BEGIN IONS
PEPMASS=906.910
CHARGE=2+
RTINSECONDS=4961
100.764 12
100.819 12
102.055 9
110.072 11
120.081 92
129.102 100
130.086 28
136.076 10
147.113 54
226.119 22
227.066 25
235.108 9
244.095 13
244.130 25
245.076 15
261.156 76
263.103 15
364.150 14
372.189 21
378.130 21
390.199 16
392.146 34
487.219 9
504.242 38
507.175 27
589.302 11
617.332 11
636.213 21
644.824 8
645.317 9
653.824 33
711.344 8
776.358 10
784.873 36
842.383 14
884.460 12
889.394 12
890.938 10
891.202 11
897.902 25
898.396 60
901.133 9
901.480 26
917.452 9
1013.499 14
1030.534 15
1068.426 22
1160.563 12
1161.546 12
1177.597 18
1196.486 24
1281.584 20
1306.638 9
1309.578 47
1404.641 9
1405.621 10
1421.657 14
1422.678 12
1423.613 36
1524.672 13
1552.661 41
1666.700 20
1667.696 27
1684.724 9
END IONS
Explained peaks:
147.113: y1
261.156: y2
390.199: y3
504.242: y4
617.332: y5
901.480: y7
1030.534: y8
1177.597: y9
589.302: y9 2+
1306.638: y10
653.824: y10 2+
1421.657: y11
711.344: y11 2+
784.873: y12 2+
842.383: y13 2+
245.076: b2
392.146: b3
507.175: b4
636.213: b5
1068.426: b8
1196.486: b9
1309.578: b10
1423.613: b11
1552.661: b12
1666.700: b13
129.102: y1-H2O
130.086: y1-NH3
244.130: y2-NH3
372.189: y3-H2O
487.219: y4-NH3
884.460: y7-NH3
1013.499: y8-NH3
1160.563: y9-NH3
644.824: y10-H2O 2+
645.317: y10-NH3 2+
1404.641: y11-NH3
776.358: y12-NH3 2+
227.066: b2-H2O
102.055: a1
364.150: a3
1281.584: a10
897.902: parent-H2O 2+
898.396: parent-NH3 2+
235.108: internal DF-CO
244.095: internal NE
263.103: internal DF
378.130: internal DFD
120.081: Imm-F
1667.696: b13 isotope
Assignment: (ac)-SDFDEFERQLNENK
Assignment confidence: firm
Bonds covered: 13 of 13
Protein match: Splicing factor U2AF 65 kDa subunit (U2af2, P26369)
Location: 2-15
Species: Mus musculus
Order not shown by the fragments: none

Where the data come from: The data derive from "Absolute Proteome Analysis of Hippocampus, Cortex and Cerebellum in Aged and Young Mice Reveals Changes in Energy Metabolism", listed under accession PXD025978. Derived from Mus musculus. Recorded for this sample: strain: C57BL/10J; extract: SDS lysate, MED FASP LysC and trypsin digest. The sample was digested using trypsin. Acquisition details: instrument Q Exactive HF, fragmentation HCD.